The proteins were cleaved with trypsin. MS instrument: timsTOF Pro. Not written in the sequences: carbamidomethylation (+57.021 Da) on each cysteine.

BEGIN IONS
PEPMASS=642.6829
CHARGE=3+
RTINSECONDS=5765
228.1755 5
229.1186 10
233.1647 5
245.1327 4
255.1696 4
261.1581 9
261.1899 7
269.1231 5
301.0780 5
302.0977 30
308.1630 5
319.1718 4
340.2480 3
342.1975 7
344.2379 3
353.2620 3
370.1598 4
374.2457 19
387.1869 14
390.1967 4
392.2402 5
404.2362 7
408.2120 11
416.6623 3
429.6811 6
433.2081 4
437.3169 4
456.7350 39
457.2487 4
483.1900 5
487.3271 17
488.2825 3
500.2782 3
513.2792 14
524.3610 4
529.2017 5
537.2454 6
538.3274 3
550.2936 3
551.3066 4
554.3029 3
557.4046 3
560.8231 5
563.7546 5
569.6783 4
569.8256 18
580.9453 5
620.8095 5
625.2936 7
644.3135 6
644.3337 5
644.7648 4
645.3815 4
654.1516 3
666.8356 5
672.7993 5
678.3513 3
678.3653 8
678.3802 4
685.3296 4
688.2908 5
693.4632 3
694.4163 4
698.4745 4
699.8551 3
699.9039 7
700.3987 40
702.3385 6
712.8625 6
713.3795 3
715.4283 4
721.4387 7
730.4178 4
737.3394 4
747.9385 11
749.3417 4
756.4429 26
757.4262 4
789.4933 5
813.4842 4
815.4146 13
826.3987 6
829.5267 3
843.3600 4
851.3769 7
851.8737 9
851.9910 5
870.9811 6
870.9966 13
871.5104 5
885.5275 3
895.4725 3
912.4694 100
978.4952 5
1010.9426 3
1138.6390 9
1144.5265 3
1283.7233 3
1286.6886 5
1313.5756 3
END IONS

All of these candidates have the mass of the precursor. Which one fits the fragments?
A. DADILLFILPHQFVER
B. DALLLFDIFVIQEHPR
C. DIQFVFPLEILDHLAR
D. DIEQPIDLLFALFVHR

A: DADILLFILPHQFVER.

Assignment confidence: fairly confident, 90%
Peak assignments: y4 = 550.2936; y5 = 678.3513; y6 = 815.4146; y6++ = 408.2120; y7 = 912.4694; y7++ = 456.7350; y8++ = 513.2792; y9 = 1138.6390; y9++ = 569.8256; y11++ = 699.9039; y12++ = 756.4429; b3 = 302.0977; y9-H2O++ = 560.8231; y12-NH3++ = 747.9385; int LLF = 374.2457; int ILLF = 487.3271